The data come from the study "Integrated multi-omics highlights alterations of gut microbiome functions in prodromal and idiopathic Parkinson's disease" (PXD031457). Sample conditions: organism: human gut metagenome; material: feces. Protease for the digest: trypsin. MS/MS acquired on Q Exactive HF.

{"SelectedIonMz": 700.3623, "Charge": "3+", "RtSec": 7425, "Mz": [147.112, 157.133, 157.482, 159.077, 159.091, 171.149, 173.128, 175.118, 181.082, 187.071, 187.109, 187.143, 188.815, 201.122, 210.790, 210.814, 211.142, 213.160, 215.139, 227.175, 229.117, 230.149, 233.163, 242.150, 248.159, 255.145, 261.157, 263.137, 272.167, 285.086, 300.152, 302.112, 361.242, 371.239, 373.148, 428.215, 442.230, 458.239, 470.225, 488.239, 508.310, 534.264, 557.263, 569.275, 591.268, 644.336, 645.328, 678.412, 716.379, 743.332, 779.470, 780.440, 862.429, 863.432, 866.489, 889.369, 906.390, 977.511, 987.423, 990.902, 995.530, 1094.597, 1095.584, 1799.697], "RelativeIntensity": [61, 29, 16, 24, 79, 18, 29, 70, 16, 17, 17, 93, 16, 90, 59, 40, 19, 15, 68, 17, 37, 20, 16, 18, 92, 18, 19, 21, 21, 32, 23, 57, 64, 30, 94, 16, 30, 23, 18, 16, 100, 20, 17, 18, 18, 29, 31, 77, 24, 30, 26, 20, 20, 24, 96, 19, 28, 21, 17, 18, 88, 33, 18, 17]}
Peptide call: WDAIGAEYVVESTGLFLTK
Probability: 0.99
Alternative assignments: nothing close
PTMs: none
Chemical formula: C98H147N21O30
Monoisotopic mass: 2098.0623 Da
Matched intensity: 61%
Neutral mass: 2098.065 Da
Ion assignments: 147.112 is y1, 159.077 is internal-TG, 159.091 is imm(W), 187.071 is internal-DA, 187.143 is internal-LT-CO, 201.122 is internal-VE-CO, 215.139 is internal-LT, 229.117 is internal-VE, 230.149 is y2-H2O, 233.163 is internal-LF-CO, 242.150 is internal-AIG, 248.159 is y2, 261.157 is internal-LF, 263.137 is internal-YV, 300.152 is internal-DAI, 302.112 is b2, 361.242 is y3, 373.148 is b3, 508.310 is y4, 678.412 is y6, 743.332 is b7, 779.470 is y7, 866.489 is y8, 906.390 is b8, 977.511 is y9-H2O, 995.530 is y9, 1094.597 is y10